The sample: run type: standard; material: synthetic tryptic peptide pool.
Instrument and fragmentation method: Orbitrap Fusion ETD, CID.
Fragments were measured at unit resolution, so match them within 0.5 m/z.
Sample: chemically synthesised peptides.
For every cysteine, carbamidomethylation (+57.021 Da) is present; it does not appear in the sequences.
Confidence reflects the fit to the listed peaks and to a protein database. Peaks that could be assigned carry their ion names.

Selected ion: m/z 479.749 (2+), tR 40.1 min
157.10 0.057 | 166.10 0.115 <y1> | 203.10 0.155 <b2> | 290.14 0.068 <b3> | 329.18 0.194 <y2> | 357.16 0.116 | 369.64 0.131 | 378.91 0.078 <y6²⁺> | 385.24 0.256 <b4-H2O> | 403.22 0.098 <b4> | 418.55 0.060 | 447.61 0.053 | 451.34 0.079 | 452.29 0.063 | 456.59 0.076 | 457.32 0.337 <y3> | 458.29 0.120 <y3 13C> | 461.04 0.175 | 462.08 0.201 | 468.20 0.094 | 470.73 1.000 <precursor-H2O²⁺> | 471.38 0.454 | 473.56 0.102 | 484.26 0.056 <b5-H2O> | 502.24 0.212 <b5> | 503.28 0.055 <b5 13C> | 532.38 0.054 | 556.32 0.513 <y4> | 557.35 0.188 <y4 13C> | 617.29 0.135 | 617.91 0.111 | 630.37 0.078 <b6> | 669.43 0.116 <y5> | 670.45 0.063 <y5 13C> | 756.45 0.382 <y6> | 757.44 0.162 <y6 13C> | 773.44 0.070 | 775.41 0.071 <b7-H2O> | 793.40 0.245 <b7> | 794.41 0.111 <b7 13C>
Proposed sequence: SDSLVKYF
Conf.: 99%
Modified residues: none
Calculated monoisotopic mass: 957.4807 Da